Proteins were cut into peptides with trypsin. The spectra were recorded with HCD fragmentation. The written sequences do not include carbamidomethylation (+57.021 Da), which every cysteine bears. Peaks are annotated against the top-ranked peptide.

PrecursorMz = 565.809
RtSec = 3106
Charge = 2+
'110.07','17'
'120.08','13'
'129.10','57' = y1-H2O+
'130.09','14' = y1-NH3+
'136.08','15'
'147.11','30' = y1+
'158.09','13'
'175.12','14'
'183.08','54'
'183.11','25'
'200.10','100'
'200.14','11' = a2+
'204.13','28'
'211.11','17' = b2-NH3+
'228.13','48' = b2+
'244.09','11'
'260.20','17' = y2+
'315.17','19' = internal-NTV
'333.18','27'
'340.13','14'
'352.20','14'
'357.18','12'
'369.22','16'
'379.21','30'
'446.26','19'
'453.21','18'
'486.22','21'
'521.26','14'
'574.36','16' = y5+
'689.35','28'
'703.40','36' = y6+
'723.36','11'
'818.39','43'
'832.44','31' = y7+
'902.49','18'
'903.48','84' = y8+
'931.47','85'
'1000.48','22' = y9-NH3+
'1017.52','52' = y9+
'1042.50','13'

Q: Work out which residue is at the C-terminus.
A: Lysine, symbol K.

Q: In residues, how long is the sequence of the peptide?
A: 10 residues in total.

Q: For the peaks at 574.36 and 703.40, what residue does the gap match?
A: The gap amounts to 129.04; the matching residue is glutamate (E) at residue mass 129.04.

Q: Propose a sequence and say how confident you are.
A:
#1 INAEENTVLK (0.99)